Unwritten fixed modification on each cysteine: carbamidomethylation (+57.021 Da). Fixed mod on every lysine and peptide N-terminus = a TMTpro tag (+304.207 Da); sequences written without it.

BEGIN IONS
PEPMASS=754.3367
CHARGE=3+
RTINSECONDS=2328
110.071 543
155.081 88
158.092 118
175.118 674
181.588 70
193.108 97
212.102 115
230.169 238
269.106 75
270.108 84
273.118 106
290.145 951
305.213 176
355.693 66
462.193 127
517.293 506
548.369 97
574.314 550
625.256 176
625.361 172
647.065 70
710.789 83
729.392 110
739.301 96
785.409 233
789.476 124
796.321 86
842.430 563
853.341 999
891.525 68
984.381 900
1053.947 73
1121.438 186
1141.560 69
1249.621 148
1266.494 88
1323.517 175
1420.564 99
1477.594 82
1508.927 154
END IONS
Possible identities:
1) PDGPGGGPGGSHMGGNYGDDR [99%]
Formula: C86[13C]7H138N28[15N]2O34S | Theoretical neutral mass: 2259.9888 Da | Mass error: -0.2 ppm | Explained intensity: 78% | Measured neutral mass: 2259.988 Da
Ion assignments: y8+ at 853.34; y2+ at 290.15; y9+ at 984.38; y1+ at 175.12; b7+ at 842.43; b3+ at 574.31; immonium H at 110.07; b2+ at 517.29; b6+ at 785.41; y10+ at 1121.44; y5+ at 625.26; tag ion at 305.21; y4+ at 462.19; y1-NH3+ at 158.09; int GPG at 212.10; y2-NH3+ at 273.12; y6+ at 739.30; int GP at 155.08; y7+ at 796.32; int DGP at 270.11; int HM at 269.11

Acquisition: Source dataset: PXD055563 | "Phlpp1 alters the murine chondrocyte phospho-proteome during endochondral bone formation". Organism(s): Mus musculus. Sample details: material: chondrocytes; extract: total protein (unenriched); fraction: 12. The protein sample was treated with trypsin for digestion. The mass spectrometer used for acquisition was Orbitrap Fusion Lumos.